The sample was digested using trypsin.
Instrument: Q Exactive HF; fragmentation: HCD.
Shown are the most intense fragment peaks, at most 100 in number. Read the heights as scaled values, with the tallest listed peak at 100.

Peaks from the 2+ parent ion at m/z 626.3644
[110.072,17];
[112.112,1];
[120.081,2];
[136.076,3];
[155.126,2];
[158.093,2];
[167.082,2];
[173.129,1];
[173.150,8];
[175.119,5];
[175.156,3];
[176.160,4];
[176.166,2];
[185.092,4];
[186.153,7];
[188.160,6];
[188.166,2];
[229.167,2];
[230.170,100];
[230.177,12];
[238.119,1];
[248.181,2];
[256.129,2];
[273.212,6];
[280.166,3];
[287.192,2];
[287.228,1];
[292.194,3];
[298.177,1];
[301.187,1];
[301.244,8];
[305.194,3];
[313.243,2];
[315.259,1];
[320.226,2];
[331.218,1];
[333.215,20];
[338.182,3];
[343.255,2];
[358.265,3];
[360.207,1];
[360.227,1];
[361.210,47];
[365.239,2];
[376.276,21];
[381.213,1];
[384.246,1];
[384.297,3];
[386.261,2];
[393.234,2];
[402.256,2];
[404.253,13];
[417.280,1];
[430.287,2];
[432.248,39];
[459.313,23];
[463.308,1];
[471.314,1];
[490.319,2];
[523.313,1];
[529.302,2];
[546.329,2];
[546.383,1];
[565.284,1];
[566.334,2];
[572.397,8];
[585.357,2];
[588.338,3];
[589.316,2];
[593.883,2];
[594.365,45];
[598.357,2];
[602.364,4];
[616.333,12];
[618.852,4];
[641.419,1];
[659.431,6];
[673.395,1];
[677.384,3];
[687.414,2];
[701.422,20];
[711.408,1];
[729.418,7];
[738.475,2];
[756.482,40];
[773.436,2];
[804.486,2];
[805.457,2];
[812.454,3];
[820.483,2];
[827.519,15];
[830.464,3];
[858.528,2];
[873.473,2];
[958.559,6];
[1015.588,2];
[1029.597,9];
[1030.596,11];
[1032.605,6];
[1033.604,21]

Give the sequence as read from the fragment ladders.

Given a precursor m/z of 626.3644 and a charge of 2+, the neutral mass equals 1250.714 Da.

y fragments, read from the C-terminus, starting with one water and one proton (19.018):
y1 376.276: +357.258 = K(+229.16)
y2 523.313: +147.037 = M(+15.99)
y ion 820.483: +297.170 = a gap of unknown composition
From the final y ion to the full peptide (MH+): 431.24 = a gap (could be A + M, or D + S, or T + T, after taking off the terminal +229.16, in either order)

b ladder, starting at 1.007 for a proton, read from the N-terminus:
b1 361.210: +360.203 = M with the terminal +229.16
b2 432.248: +71.038 = A
b3 529.302: +97.054 = P
b4 616.333: +87.031 = S
b5 729.418: +113.085 = L/I
Whole peptide (MH+, less water) minus the last b ion: 504.29 = a gap (could be K(+229.16) + M(+15.99), in either order)

[+229.1629]-MAPSIM[+15.9949]K[+229.1629] matches; calculated mass 1250.713 Da. The steps do not tell L from I, so the letters chosen there are not shown by the ladders.

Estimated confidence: confident
Assigned peaks: 230.170 = cleaved tag | 238.119 = APS-H2O internal | 256.129 = APS internal | 280.166 = PSI-H2O internal | 298.177 = PSI internal | 333.215 = a1 | 358.265 = y1-H2O | 361.210 = b1 | 376.276 = y1 | 404.253 = a2 | 432.248 = b2 | 459.313 = y2-CH4SO | 523.313 = y2 | 529.302 = b3 | 572.397 = y3-CH4SO | 588.338 = a4 | 594.365 = p-CH4SO(2+) | 616.333 = b4 | 659.431 = y4-CH4SO | 701.422 = a5 | 711.408 = b5-H2O | 729.418 = b5 | 756.482 = y5-CH4SO | 812.454 = b6-CH4SO | 820.483 = y5 | 827.519 = y6-CH4SO